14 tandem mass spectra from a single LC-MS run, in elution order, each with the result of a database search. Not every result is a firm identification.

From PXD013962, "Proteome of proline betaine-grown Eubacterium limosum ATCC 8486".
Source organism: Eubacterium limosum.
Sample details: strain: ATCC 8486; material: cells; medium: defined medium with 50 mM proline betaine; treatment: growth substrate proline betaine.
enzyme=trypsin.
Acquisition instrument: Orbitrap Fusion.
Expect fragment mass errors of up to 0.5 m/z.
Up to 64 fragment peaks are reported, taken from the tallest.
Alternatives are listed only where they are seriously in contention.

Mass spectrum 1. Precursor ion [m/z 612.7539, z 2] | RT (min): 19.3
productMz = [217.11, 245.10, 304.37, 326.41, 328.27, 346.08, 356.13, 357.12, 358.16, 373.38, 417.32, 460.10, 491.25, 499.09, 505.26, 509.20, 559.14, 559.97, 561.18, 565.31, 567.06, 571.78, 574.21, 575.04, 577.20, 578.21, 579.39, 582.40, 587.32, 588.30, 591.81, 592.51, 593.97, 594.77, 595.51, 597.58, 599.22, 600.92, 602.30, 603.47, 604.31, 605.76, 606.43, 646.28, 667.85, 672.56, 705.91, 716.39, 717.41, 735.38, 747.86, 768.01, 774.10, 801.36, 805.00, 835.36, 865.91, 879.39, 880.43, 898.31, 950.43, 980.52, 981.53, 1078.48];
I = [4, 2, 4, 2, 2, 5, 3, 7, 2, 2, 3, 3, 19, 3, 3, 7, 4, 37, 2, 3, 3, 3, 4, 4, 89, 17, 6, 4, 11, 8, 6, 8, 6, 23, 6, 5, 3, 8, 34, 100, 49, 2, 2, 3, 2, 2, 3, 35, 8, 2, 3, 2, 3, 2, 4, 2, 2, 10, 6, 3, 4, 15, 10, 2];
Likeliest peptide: N[Deamidated]ETYNPDDGAK
Confidence: 98%
Modified residues: deamidation on N1; Molecular formula: C50H73N13O23; Calculated mass: 1223.4942 Da
Annotated peaks: 603.47 -> parent-H2O^2; 716.39 -> y7; 602.30 -> y6; 980.52 -> y9; 879.39 -> y8; 981.53 -> y9+i; 717.41 -> y7+i; 509.20 -> b4; 880.43 -> y8+i; 346.08 -> b3; 217.11 -> a2; 950.43 -> b8; 505.26 -> y5; 1078.48 -> b10; 245.10 -> b2; 328.27 -> b3-H2O; 835.36 -> b7

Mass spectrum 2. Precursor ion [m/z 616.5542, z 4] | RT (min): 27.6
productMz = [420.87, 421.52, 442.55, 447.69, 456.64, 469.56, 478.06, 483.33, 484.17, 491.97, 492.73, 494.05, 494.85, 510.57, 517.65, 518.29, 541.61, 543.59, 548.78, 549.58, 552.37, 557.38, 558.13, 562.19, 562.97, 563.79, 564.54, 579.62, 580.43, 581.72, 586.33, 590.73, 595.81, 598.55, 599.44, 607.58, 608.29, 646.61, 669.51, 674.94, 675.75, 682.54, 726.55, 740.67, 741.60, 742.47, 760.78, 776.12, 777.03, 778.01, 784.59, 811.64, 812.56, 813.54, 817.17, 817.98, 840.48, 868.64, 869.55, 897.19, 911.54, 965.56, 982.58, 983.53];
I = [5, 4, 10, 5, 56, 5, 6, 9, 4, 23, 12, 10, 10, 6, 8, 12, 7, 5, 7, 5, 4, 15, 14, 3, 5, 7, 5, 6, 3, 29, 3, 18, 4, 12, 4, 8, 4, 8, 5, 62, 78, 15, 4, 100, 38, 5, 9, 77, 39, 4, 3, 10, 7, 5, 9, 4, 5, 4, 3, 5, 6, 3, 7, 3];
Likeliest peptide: KAVADIAGNAAMGC[Carbamidomethyl]YGLVGMAHQR with an M+2 precursor
Confidence: 90%
Modified residues: carbamidomethylation on C14; Molecular formula: C103H169N33O31S3; Calculated mass: 2460.1824 Da
Annotated peaks: 740.67 -> y13^2; 776.12 -> y14^2 or b16^2; 674.94 -> y12^2; 456.64 -> b10^2 or y8^2; 491.97 -> b11^2; 557.38 -> b12^2; 598.55 -> b6 or y17^3; 811.64 -> y15^2; 494.05 -> y13^3 or y4-NH3; 646.61 -> y11^2; 982.58 -> b11; 840.48 -> b9; 669.51 -> b7; 726.55 -> b8; 983.53 -> b11+i

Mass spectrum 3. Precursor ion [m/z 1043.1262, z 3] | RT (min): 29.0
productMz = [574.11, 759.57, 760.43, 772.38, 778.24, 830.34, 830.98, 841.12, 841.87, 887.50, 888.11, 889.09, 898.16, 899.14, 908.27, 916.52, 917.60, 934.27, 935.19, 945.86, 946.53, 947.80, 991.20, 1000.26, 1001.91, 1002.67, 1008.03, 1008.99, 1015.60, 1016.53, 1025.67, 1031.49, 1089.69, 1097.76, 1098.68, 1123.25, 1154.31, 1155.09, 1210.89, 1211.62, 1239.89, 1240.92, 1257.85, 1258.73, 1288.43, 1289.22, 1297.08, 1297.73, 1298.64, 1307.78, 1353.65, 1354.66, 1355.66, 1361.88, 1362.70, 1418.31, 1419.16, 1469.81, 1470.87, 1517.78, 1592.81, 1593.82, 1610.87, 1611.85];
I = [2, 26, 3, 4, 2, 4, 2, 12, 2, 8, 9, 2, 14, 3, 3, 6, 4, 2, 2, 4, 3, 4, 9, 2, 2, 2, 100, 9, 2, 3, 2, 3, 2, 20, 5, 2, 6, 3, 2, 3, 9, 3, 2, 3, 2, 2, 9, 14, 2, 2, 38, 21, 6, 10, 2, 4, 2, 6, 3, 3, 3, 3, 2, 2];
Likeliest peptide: EYLEN[Deamidated]GNIVNSVNYPNC[Carbamidomethyl]SMGVC[Carbamidomethyl]NSVHR
Confidence: 65%
Runners-up: EYLENGN[Deamidated]IVNSVNYPNC[Carbamidomethyl]SMGVC[Carbamidomethyl]NSVHR (25%); other (10%)
The doubt is over which residue is modified.
Annotated peaks, assuming the first: 759.57 -> y13^2; 1097.76 -> y19^2; 898.16 -> y15^2; 841.12 -> y14^2; 1361.88 -> y24^2; 1239.89 -> y22^2; 991.20 -> y17^2; 1297.08 -> y23^2; 1154.31 -> y20^2; 1418.31 -> y25^2; 772.38 -> y6; 1592.81 -> b14-H2O; 1016.53 -> b9-NH3; 1517.78 -> y13; 1258.73 -> b22^2; 1610.87 -> b14; 934.27 -> b8; 1611.85 -> b14+i; 935.19 -> b8+i

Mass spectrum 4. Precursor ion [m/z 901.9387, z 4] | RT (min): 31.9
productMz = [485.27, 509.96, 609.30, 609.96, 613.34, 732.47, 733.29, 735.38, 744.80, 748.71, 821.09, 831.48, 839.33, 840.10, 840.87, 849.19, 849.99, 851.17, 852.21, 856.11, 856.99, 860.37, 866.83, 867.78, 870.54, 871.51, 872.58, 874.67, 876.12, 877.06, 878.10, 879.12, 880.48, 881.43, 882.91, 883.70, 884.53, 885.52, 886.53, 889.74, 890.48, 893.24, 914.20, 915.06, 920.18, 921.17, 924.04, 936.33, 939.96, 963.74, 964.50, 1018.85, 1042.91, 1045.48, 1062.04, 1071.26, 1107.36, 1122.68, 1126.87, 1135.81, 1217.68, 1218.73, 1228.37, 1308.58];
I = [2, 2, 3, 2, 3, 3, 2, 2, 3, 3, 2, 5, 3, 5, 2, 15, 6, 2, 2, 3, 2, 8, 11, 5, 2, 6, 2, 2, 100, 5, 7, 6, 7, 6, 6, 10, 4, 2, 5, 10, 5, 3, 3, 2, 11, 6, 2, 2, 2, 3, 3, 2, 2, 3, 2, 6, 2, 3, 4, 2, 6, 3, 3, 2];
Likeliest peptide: GQVHGTTHLSMGQEGSAVGAC[Carbamidomethyl]LALDEGDLVSLTHR with an M+1 precursor
Confidence: 90%
Modified residues: carbamidomethylation on C21; Molecular formula: C149H243N47O53S2; Calculated mass: 3602.7206 Da
Annotated peaks: 889.74 -> b18^2; 1071.26 -> y21^2; 840.10 -> b17^2; 914.20 -> y17^2; 963.74 -> y18^2; 613.34 -> y5

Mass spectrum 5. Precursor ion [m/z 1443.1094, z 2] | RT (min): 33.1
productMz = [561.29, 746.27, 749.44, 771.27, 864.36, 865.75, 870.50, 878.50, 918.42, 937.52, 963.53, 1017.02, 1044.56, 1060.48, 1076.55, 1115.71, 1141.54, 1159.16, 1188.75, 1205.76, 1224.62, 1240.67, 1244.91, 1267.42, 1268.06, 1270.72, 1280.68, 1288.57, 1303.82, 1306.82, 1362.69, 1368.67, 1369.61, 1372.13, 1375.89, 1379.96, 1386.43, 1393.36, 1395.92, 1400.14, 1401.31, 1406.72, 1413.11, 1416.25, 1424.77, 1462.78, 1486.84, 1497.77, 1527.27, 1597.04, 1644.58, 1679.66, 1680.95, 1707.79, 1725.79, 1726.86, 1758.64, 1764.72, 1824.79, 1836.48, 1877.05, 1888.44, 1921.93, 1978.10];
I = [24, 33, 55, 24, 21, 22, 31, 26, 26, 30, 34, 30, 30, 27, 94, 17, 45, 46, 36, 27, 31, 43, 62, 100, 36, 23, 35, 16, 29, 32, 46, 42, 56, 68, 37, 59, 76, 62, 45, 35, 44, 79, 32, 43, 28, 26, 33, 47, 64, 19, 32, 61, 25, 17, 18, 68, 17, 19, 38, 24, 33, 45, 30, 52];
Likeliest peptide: GGSAGTGEDDNVVEVEYEIVDDEDDQK with an M+1 precursor
Confidence: 90%
Modified residues: none; Molecular formula: C117H178N30O55; Calculated mass: 2883.2054 Da
Annotated peaks: 1076.55 -> y9; 1679.66 -> b17; 1369.61 -> b15-H2O; 749.44 -> y6; 1497.77 -> y12; 1141.54 -> b13-H2O; 1368.67 -> y11; 1824.79 -> y15; 963.53 -> y8; 1306.82 -> y23^2; 1921.93 -> b19; 1060.48 -> b12; 1205.76 -> y10; 1270.72 -> b14-H2O; 864.36 -> y7; 1597.04 -> y13; 1725.79 -> y14; 1707.79 -> y14-H2O; 1288.57 -> b14

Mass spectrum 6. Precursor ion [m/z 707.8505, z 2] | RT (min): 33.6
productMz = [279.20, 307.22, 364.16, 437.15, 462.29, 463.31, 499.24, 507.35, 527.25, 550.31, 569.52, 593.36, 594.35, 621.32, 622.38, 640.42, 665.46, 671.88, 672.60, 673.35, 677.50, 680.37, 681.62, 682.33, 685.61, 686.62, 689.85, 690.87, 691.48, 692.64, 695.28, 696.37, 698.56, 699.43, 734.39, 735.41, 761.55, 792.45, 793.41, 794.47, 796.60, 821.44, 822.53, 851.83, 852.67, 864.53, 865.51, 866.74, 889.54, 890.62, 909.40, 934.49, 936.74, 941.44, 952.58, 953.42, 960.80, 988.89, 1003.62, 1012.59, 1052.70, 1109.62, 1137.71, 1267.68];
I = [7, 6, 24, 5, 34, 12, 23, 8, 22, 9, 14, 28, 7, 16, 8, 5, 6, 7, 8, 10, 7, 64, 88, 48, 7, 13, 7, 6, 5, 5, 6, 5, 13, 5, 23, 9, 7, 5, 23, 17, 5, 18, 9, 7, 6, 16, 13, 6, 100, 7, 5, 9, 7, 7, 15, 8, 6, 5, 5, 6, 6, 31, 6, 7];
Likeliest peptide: FEC[Carbamidomethyl]LAISMPAFK with an M+1 precursor
Confidence: 99%
Modified residues: carbamidomethylation on C3; Molecular formula: C65H100N14O17S2; Calculated mass: 1412.6832 Da
Annotated peaks: 680.37 -> y6; 462.29 -> y4; 593.36 -> y5; 793.41 -> y7; 734.39 -> b6; 821.44 -> b7; 864.53 -> y8; 621.32 -> b5; 952.58 -> b8; 569.52 -> y10^2; 698.56 -> parent-H2O^2; 463.31 -> y4+i; 735.41 -> b6+i; 822.53 -> b7+i; 550.31 -> b4; 934.49 -> b8-H2O; 953.42 -> b8+i; 622.38 -> b5+i; 594.35 -> y5+i; 1267.68 -> b11; 1137.71 -> y10; 437.15 -> b3

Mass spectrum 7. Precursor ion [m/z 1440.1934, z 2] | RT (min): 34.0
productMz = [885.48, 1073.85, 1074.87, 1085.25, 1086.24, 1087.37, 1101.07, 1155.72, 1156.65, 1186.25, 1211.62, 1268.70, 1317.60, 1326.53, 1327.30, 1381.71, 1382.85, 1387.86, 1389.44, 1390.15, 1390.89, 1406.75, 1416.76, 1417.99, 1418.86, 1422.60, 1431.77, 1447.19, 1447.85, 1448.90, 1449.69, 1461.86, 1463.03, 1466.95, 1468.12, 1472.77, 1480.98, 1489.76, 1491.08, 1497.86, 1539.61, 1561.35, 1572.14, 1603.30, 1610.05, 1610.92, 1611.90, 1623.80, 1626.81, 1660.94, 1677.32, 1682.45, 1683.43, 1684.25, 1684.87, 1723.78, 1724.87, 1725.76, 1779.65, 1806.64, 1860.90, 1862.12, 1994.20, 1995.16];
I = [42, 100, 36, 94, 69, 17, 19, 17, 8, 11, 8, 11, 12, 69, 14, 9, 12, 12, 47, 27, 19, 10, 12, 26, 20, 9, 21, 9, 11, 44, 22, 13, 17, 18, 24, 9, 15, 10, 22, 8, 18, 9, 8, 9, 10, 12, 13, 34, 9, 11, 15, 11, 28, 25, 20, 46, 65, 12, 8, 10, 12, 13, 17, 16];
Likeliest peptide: NIPAFTVQFHPEASAGPNDTGYLFER with an M+1 precursor
Confidence: 90%
Modified residues: none; Molecular formula: C131H188N34O40; Calculated mass: 2877.3722 Da
Annotated peaks: 1326.53 -> y24^2; 1723.78 -> y16; 885.48 -> y7; 1539.61 -> b14; 1155.72 -> b10; 1611.90 -> b15+i; 1382.85 -> y25^2; 1860.90 -> y17 or b18-H2O; 1610.92 -> b15; 1268.70 -> y11; 1381.71 -> b12; 1626.81 -> y15; 1497.86 -> y14; 1156.65 -> b10+i; 1211.62 -> y10

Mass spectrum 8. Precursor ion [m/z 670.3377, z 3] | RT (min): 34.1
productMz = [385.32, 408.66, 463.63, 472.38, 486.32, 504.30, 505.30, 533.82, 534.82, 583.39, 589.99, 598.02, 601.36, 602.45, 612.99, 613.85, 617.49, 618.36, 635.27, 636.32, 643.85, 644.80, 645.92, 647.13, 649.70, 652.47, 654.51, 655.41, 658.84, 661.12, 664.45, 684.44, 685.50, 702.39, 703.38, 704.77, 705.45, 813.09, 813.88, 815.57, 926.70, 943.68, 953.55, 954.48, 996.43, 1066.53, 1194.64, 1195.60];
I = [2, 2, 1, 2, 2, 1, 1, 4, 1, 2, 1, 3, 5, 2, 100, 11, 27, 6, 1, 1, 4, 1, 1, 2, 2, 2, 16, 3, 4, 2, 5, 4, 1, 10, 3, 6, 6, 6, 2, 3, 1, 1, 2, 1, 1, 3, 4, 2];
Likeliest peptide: IN[Deamidated]GMTSNSFIQITDTPLR
Confidence: 55%
Runners-up: INGMTSN[Deamidated]SFIQITDTPLR (35%)
Annotated peaks, assuming the first: 654.51 -> b12^2; 702.39 -> y6; 813.09 -> b15^2; 664.45 -> parent-H2O^3; 601.36 -> y5; 1194.64 -> b11; 684.44 -> y6-H2O; 533.82 -> b10^2; 815.57 -> y7; 703.38 -> y6+i; 598.02 -> b11^2; 1066.53 -> b10; 385.32 -> y3; 1195.60 -> b11+i; 953.55 -> b9; 602.45 -> y5+i; 685.50 -> y6-H2O+i; 954.48 -> b9+i

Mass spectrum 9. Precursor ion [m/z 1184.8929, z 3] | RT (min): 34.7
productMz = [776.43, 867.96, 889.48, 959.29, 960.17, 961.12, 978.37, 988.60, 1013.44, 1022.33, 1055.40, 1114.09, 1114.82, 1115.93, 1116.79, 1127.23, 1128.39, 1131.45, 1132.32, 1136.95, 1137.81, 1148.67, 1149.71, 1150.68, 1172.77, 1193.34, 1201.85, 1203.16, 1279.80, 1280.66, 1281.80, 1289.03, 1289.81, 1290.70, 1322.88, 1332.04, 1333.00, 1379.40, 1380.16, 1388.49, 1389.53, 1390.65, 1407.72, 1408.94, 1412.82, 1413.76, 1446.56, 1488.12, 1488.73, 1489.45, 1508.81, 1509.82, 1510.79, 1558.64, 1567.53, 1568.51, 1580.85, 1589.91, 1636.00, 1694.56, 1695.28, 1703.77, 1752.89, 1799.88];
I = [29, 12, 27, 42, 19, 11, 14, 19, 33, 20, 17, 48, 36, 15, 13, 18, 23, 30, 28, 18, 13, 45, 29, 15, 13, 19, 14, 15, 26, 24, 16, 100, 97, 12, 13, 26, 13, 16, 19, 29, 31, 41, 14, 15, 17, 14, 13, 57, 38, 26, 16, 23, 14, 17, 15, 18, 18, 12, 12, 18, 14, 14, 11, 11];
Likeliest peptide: TDAMGTPVPN[Deamidated]PISHVAYGYATQMC[Carbamidomethyl]VLNEDGTIK with an M+1 precursor
Confidence: 75%
Runners-up: TDAMGTPVPNPISHVAYGYATQMC[Carbamidomethyl]VLNEDGTIK with an M+2 precursor (15%)
A deamidated peptide is hard to tell from a heavier isotope of the unmodified one.
Annotated peaks, assuming the first: 1488.12 -> y27^2; 1148.67 -> y10; 1390.65 -> y25^2; 776.43 -> y7; 1149.71 -> y10+i; 889.48 -> y8; 1332.04 -> b25^2; 1279.80 -> y11; 1280.66 -> y11+i; 988.60 -> y9; 1136.95 -> b22^2; 1694.56 -> b32-H2O^2; 1508.81 -> y13; 1567.53 -> y29^2; 1703.77 -> b32^2; 1407.72 -> y12; 1589.91 -> b16; 1752.89 -> b17; 1799.88 -> y16

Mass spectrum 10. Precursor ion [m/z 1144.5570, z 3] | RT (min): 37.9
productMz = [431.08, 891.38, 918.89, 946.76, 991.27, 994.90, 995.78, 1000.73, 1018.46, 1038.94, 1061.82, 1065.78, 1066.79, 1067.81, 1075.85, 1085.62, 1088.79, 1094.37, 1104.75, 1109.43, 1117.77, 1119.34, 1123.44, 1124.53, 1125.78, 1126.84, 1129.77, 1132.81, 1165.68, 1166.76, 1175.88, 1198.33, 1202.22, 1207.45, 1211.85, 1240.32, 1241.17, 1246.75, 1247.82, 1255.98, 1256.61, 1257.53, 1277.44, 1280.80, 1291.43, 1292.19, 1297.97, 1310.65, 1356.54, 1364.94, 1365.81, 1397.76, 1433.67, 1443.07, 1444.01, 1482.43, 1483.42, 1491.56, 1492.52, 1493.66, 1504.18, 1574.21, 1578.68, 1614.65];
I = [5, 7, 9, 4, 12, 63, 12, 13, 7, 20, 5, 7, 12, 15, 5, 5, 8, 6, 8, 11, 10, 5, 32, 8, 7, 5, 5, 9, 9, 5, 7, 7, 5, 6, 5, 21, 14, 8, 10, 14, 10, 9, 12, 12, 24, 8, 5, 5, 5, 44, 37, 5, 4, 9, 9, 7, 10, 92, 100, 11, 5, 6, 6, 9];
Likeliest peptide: ETSMPGVFAC[Carbamidomethyl]GN[Deamidated]VVHVHDLVDFVSEESVLAGK with an M+1 precursor
Confidence: 50%
Runners-up: ETSMPGVFAC[Carbamidomethyl]GNVVHVHDLVDFVSEESVLAGK with an M+2 precursor (40%)
A deamidated peptide is hard to tell from a heavier isotope of the unmodified one.
Annotated peaks, assuming the first: 1491.56 -> y28^2; 994.90 -> y28^3; 1364.94 -> b25^2 or y25^2; 1291.43 -> y24^2 or b24-H2O^2; 1038.94 -> y29^3; 1067.81 -> y30^3 or b20-NH3^2; 1255.98 -> y23^2; 991.27 -> y18^2; 1280.80 -> y12; 1109.43 -> a11; 1247.82 -> b23-H2O^2 or y23-NH3^2; 1614.65 -> b30^2; 1443.07 -> y27^2; 1165.68 -> y11; 1018.46 -> y10; 1578.68 -> b29^2; 1166.76 -> y11+i; 1119.34 -> b11-H2O; 431.08 -> b4-H2O; 1433.67 -> b14-NH3

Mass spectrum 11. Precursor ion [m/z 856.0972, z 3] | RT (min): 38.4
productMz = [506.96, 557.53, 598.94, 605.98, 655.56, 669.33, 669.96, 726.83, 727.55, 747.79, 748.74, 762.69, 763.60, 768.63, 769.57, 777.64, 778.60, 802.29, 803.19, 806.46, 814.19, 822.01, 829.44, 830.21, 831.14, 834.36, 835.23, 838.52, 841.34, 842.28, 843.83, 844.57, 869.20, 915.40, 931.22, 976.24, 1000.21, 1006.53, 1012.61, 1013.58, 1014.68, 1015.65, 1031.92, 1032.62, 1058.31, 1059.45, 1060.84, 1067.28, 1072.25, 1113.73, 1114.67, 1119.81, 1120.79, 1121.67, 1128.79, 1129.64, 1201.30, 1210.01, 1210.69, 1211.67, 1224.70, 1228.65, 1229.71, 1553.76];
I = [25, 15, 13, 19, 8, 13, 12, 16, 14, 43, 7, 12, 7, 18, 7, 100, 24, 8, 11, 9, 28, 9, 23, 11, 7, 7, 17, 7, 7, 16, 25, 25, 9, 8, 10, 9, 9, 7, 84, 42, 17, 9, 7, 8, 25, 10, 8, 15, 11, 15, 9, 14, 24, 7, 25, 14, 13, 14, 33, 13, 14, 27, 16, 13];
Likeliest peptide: FDAVSNALKDYLDTPYTDLIYK with an M+1 precursor
Confidence: 99%
Modified residues: none; Molecular formula: C119H177N25O38; Calculated mass: 2564.2686 Da
Annotated peaks: 777.64 -> b14^2; 1012.61 -> y8; 1013.58 -> y8+i; 1228.65 -> y10; 1128.79 -> b20^2; 506.96 -> y8^2; 768.63 -> b14-H2O^2 or y20^3; 1229.71 -> y10+i; 726.83 -> b13^2; 557.53 -> y9^2; 1067.28 -> y18^2; 1113.73 -> y9; 1119.81 -> b20-H2O^2; 1224.70 -> b11; 1210.01 -> y21^2 or b21^2; 669.33 -> b12^2; 1553.76 -> b14; 1072.25 -> b19^2; 931.22 -> y15^2; 1114.67 -> y9+i; 915.40 -> y7; 1006.53 -> b18-H2O^2

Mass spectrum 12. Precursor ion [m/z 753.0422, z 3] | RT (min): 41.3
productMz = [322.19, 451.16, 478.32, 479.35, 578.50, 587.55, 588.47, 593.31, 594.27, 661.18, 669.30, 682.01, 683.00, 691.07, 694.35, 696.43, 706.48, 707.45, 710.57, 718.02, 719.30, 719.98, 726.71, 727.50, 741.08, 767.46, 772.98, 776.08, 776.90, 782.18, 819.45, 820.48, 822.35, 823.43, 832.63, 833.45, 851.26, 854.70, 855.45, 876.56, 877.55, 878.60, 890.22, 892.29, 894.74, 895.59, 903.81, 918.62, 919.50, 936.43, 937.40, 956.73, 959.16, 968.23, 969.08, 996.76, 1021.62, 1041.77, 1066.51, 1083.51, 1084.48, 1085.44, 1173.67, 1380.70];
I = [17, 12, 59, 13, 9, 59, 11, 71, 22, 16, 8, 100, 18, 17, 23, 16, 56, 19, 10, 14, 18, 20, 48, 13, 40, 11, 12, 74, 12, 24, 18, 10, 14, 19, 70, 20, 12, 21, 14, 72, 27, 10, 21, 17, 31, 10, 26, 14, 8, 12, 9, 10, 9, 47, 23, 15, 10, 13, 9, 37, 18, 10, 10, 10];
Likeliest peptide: DMGFSGVQNFPTVGLIDGVFR with an M+1 precursor
Confidence: 99%
Modified residues: none; Molecular formula: C102H154N26O30S; Calculated mass: 2255.1045 Da
Annotated peaks: 682.01 -> b13-H2O^2; 776.08 -> b15^2; 876.56 -> y8; 593.31 -> y5; 832.63 -> b16^2; 587.55 -> y11^2; 478.32 -> y4; 706.48 -> y6; 968.23 -> b19^2; 1083.51 -> b10; 877.55 -> y8+i; 903.81 -> y17^2; 782.18 -> y14^2; 694.35 -> b7; 594.27 -> y5+i; 890.22 -> b17^2; 707.45 -> y6+i; 719.30 -> b14^2; 1084.48 -> b10+i; 819.45 -> y7; 322.19 -> y2; 691.07 -> b13^2; 661.18 -> y12^2; 996.76 -> y19-H2O^2; 822.35 -> b8; 918.62 -> b18^2; 718.02 -> y13^2; 479.35 -> y4+i; 1041.77 -> b20^2; 451.16 -> b4; 772.98 -> y14-H2O^2; 936.43 -> b9; 1173.67 -> y11; 710.57 -> b14-H2O^2; 1380.70 -> b13; 820.48 -> y7+i; 578.50 -> y11-H2O^2; 937.40 -> b9+i; 959.16 -> b19-H2O^2

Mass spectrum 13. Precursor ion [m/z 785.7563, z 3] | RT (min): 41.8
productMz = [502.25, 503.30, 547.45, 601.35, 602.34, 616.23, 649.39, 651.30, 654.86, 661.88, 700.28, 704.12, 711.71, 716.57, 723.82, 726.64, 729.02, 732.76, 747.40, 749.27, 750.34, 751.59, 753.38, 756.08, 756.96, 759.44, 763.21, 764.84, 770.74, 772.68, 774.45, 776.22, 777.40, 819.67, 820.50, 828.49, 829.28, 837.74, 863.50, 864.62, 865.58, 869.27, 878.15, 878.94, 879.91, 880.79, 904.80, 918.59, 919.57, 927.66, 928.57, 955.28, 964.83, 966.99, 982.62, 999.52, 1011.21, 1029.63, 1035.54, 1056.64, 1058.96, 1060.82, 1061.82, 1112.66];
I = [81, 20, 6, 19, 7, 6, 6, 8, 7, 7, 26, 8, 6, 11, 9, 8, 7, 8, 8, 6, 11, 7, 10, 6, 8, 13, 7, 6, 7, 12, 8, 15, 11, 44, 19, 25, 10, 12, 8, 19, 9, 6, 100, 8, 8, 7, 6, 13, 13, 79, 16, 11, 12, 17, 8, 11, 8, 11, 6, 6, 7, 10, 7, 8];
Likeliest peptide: IQN[Deamidated]SAIEELITLDTLVVPEEK
Confidence: 60%
Runners-up: IQ[Deamidated]NSAIEELITLDTLVVPEEK (25%); other (15%)
The doubt is over which residue is modified.
Annotated peaks, assuming the first: 878.15 -> b16^2; 502.25 -> y4; 927.66 -> b17^2; 819.67 -> b15-H2O^2; 700.28 -> y6; 828.49 -> b15^2; 503.30 -> y4+i; 601.35 -> y5; 864.62 -> y15^2; 918.59 -> b17-H2O^2; 1029.63 -> y9; 999.52 -> b9; 1112.66 -> b10 or y20-H2O^2; 654.86 -> b12-H2O^2; 602.34 -> y5+i

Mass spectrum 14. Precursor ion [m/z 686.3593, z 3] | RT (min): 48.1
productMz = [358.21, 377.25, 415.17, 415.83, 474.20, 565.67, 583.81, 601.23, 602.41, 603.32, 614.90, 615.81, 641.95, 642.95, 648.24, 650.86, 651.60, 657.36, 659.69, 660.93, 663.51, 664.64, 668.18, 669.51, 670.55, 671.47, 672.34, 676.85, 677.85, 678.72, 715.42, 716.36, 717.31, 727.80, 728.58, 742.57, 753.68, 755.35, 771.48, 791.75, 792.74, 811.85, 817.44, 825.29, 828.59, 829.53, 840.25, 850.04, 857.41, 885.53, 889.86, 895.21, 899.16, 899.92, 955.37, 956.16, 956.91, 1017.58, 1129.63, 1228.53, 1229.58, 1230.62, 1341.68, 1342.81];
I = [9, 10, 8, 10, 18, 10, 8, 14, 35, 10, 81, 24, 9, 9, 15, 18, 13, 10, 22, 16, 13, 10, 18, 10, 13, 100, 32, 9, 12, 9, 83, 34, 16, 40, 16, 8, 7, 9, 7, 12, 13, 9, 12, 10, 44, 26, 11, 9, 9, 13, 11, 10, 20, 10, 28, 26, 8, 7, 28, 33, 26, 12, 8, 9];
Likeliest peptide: VGDSPAEDLMNVIIQDVLK with an M+1 precursor
Confidence: 90%
Modified residues: none; Molecular formula: C89H150N22O31S; Calculated mass: 2055.0558 Da
Annotated peaks: 671.47 -> b13^2; 715.42 -> y6; 614.90 -> b12^2; 828.59 -> y7; 727.80 -> b14^2; 602.41 -> y5; 716.36 -> y6+i; 1228.53 -> b12; 1129.63 -> b11; 829.53 -> y7+i; 1229.58 -> b12+i; 899.16 -> b17^2; 474.20 -> y4; 603.32 -> y5+i; 358.21 -> y6^2; 1341.68 -> b13; 415.17 -> y7^2; 771.48 -> b8